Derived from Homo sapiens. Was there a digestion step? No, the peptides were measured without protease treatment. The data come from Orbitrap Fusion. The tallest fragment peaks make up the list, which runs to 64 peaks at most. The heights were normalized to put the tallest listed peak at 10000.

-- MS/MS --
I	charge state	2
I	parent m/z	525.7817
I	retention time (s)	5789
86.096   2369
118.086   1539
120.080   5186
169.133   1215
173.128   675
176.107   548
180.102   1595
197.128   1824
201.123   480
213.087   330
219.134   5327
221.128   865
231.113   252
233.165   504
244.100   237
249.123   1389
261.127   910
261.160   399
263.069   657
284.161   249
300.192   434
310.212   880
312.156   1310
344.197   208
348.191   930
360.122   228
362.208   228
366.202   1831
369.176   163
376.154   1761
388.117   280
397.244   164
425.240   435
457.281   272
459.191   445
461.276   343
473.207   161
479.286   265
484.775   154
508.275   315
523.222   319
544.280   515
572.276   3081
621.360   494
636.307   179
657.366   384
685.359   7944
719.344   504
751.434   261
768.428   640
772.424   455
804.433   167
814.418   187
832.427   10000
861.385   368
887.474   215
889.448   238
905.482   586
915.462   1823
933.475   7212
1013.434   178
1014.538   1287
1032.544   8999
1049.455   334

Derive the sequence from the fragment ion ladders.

The precursor is at m/z 525.7817, its charge is 2+, and its neutral mass is 1049.549 Da.

y ions read from the C-terminal end; the starting point is water plus a proton (19.018):
y1 118.086: +99.068 = V
y2 219.134: +101.048 = T
y3 366.202: +147.068 = F
y4 479.286: +113.084 = L/I
Last y ion to whole peptide (MH+): 571.27 = residues not identified by this step

b ladder, starting at 1.007 for a proton, read from the N-terminus:
b2 261.127: +260.120 = a gap consistent with L/I + M(+15.99), or P + Y
b3 376.154: +115.027 = D
b4 473.207: +97.053 = P
b5 572.276: +99.069 = V
b6 685.359: +113.083 = L/I
b7 832.427: +147.068 = F
b8 933.475: +101.048 = T
From: last b ion; to: whole peptide (MH+ - H2O); difference: 99.07 = V

Putting the steps together: [260.120 Da]DPVLFTV. This is not a full sequence. Any L could be I.

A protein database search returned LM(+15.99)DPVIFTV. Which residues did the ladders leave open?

Gap 260.120 -> LM(+15.99) (260.119)
Calculated mass 1049.547 Da; observed 1049.549 Da.

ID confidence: 99%
Marked peaks: 118.086 (y1+) | 219.134 (y2+) | 366.202 (y3+) | 479.286 (y4+) | 261.127 (b2+) | 376.154 (b3+) | 473.207 (b4+) | 572.276 (b5+) | 685.359 (b6+) | 832.427 (b7+) | 933.475 (b8+) | 201.123 (y2-H2O+) | 348.191 (y3-H2O+) | 461.276 (y4-H2O+) | 772.424 (y7-H2O+) | 197.128 (b2-CH4SO+) | 312.156 (b3-CH4SO+) | 508.275 (b5-CH4SO+) | 621.360 (b6-CH4SO+) | 768.428 (b7-CH4SO+) | 814.418 (b7-H2O+) | 915.462 (b8-H2O+) | 544.280 (a5+) | 657.366 (a6+) | 804.433 (a7+) | 905.482 (a8+) | 213.087 (DP internal) | 221.128 (FT-CO internal) | 231.113 (FT-H2O internal) | 233.165 (IF-CO internal) | 249.123 (FT internal) | 261.160 (IF internal) | 263.069 (M(+15.99)D internal) | 310.212 (PVI internal) | 344.197 (IFT-H2O internal) | 360.122 (M(+15.99)DP internal) | 362.208 (IFT internal) | 425.240 (DPVI internal) | 457.281 (PVIF internal) | 459.191 (M(+15.99)DPV internal) | 86.096 (immonium L/I) | 120.080 (immonium F)